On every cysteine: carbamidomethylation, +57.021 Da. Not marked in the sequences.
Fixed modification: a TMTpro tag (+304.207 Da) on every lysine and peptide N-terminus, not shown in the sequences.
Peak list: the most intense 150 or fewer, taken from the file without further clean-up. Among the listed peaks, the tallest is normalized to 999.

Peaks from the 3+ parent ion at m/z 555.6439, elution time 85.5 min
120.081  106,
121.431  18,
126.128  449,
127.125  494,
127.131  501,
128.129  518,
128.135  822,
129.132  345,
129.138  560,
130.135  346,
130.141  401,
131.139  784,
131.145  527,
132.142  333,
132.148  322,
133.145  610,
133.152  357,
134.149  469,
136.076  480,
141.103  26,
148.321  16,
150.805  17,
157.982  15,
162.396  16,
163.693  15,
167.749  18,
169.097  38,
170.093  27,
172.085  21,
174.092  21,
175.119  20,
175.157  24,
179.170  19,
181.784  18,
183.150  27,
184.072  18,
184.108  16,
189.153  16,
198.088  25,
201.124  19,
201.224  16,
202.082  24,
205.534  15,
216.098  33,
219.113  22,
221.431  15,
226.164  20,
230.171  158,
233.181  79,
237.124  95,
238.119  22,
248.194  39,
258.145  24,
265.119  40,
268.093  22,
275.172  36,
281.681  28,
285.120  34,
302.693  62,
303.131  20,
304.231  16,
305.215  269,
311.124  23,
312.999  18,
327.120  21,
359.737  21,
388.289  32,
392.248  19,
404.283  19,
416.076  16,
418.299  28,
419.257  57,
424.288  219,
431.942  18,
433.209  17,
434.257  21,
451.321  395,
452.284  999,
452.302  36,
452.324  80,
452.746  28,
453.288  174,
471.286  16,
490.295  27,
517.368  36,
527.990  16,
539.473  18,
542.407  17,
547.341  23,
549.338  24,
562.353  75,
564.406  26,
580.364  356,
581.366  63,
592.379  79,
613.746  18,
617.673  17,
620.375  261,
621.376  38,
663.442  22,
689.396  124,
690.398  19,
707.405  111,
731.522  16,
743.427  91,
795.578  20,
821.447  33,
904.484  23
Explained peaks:
120.081,Imm-F
126.128,reporter
127.125,reporter
127.131,reporter
128.129,reporter
128.135,reporter
129.132,reporter
129.138,reporter
130.135,reporter
130.141,reporter
131.139,reporter
131.145,reporter
132.142,reporter
132.148,reporter
133.145,reporter
133.152,reporter
134.149,reporter
136.076,Imm-Y
141.103,internal PA-CO
169.097,internal PA
184.072,internal SN-H2O
198.088,internal NT-H2O
202.082,internal SN
216.098,internal NT
226.164,y1^2
237.124,internal TY-CO
265.119,internal TY
281.681,y2-H2O^2
285.120,internal SNT-H2O
303.131,internal SNT
305.215,intact tag
424.288,a1
451.321,y1
452.284,b1
452.324,y1 isotope
549.338,b2
562.353,y2-H2O
580.364,y2
581.366,y2 isotope
592.379,a3
620.375,b3
621.376,b3 isotope
689.396,b4-H2O
690.398,b4-H2O isotope
707.405,b4
743.427,y3
821.447,b5
904.484,b6-H2O
Candidate peptides: {"FPASNTYEK": 0.99}
Modifications: only the fixed ones | Formula: C64[13C]14H119N13[15N]4O22 | Calculated mass: 1663.9067 Da | Precursor error: +1.9 ppm | Intensity explained: 88% | Bond coverage: 8 of 8 | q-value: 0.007 | From protein: Syntaphilin (Snph, B5DF41) | Location: 287-295 | Species: Rattus norvegicus | Observed mass: 1663.910 Da | Order not fixed by the main ion series: none

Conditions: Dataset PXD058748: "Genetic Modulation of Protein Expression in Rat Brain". Derived from Rattus norvegicus. Protein digestion was performed with trypsin. Fragmentation: HCD; instrument: Orbitrap Fusion.